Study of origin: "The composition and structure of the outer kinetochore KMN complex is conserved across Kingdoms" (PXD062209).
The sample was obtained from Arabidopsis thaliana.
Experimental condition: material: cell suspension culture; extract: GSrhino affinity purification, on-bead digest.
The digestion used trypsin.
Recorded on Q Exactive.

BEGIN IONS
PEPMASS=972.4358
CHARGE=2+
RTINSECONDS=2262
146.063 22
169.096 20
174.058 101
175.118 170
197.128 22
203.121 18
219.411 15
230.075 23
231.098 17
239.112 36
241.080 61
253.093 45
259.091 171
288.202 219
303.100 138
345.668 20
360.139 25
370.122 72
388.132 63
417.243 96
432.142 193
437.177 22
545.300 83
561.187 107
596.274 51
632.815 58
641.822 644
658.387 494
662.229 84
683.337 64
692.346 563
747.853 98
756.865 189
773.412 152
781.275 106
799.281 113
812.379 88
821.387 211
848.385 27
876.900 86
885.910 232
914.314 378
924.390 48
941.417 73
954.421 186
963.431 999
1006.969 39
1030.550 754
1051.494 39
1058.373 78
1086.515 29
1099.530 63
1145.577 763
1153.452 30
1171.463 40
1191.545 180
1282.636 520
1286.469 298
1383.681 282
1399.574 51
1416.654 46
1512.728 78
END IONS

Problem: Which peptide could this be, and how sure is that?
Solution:
1. [+42.0106]-MEEETHDGSLDLQEIR, 99%

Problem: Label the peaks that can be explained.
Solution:
- y1, 175.118
- y2, 288.202
- y3, 417.243
- y4, 545.300
- y5, 658.387
- y6, 773.412
- y9, 1030.550
- y10, 1145.577
- y11, 1282.636
- y11 2+, 641.822
- y12, 1383.681
- y12 2+, 692.346
- y13, 1512.728
- y13 2+, 756.865
- y14 2+, 821.387
- y15 2+, 885.910
- b1, 174.058
- b2, 303.100
- b3, 432.142
- b4, 561.187
- b5, 662.229
- b7, 914.314
- b9, 1058.373
- b10, 1171.463
- b11, 1286.469
- b12, 1399.574
- y11-H2O 2+, 632.815
- y12-H2O 2+, 683.337
- y13-H2O 2+, 747.853
- y14-H2O 2+, 812.379
- y15-H2O 2+, 876.900
- b6-H2O, 781.275
- b10-H2O, 1153.452
- a1, 146.063
- precursor-H2O 2+, 963.431
- int(ET), 231.098
- int(TH), 239.112
- int(EE-H2O), 241.080
- int(HD), 253.093
- int(EE), 259.091
- int(EET), 360.139
- int(EEE-H2O), 370.122
- int(EEE), 388.132

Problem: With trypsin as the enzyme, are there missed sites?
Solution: Count: 0.

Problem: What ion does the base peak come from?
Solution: m/z 963.431 represents precursor-H2O 2+, namely the whole peptide after loss of water.

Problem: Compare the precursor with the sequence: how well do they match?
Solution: Calculated m/z 972.4362 implies an error of -0.4 ppm.